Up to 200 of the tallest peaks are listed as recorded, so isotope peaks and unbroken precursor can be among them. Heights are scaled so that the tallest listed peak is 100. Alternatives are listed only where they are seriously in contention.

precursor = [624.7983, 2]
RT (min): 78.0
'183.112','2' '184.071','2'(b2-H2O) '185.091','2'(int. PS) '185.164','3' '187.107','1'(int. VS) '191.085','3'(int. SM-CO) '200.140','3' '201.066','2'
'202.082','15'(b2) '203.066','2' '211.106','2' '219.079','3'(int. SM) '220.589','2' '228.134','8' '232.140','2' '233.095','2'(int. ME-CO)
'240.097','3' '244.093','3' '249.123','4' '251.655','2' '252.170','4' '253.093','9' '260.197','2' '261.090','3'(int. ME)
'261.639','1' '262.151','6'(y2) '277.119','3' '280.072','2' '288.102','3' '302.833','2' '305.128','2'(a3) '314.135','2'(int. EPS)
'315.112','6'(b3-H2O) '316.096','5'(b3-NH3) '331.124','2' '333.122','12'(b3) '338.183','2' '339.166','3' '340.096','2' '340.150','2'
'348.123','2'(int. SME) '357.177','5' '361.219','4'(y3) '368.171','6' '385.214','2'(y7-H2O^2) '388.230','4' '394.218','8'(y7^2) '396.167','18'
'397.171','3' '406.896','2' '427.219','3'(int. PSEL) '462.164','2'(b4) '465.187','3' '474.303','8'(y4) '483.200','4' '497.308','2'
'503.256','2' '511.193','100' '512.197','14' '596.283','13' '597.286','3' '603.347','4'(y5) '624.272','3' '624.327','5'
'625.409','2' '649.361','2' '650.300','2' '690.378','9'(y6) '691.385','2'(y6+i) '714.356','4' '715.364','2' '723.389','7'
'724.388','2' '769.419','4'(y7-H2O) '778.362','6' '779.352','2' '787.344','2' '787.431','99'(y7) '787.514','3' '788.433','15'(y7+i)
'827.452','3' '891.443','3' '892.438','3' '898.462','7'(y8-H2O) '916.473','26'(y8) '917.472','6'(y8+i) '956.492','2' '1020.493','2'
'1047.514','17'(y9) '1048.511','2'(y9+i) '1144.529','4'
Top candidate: NSMEPSELVSR, secure, 99%
Cleavages seen: 8 of 10 | Protein match: Flavinylation-associated cytochrome domain-containing protein (CT0275, Q8KFP7) | Residues: 261-271 | Protein's organism: Chlorobaculum tepidum | Observed mass: 1247.582 Da | Order not fixed by the main ion series: N1-S2, S10-R11

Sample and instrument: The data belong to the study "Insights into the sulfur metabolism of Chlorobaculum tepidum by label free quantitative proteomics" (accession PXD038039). The origin of the sample is Chlorobaculum tepidum TLS. Conditions of this sample: material: whole cell lysate; time: 40 hours post incubation. Peptides were generated by digestion with trypsin. The peptide ions were fragmented by HCD.